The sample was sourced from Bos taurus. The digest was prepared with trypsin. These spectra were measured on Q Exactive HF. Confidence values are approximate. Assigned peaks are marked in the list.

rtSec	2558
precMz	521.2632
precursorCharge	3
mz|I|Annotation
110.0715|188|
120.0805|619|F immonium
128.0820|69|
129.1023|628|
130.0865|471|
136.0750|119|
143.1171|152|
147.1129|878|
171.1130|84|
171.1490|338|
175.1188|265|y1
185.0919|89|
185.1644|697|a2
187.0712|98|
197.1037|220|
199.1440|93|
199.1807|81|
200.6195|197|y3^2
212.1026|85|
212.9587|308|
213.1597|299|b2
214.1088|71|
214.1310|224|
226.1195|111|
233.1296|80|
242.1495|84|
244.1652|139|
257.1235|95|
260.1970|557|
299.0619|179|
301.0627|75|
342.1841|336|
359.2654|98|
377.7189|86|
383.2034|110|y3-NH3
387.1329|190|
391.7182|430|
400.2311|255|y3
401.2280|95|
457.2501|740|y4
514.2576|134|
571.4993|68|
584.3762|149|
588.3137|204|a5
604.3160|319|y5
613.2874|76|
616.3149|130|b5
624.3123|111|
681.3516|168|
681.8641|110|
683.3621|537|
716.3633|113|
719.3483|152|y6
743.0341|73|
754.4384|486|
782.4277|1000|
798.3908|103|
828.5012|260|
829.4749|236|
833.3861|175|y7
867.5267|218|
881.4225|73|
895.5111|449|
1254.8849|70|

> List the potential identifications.
  LVQQM(ox)LNDFGPQR, probability 0.99

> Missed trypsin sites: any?
The peptide contains none.

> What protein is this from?
Uroporphyrinogen decarboxylase (UROD, A0AAA9RWR1), residues 320 to 332.